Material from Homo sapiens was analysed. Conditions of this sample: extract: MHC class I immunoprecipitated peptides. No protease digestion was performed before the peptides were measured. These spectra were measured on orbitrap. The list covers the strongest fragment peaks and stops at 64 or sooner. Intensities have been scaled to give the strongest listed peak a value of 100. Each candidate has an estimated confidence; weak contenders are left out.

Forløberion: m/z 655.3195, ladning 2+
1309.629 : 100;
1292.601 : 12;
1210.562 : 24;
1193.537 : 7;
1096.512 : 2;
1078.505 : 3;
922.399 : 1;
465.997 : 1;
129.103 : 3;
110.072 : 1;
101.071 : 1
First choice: REFSWSERNV
Match probability: 60%
Other candidates: another sequence or form 40%
Observed mass: 1308.624 Da
Fragment annotation: 922.40 (b7), 1078.51 (b8), 1309.63 (parent)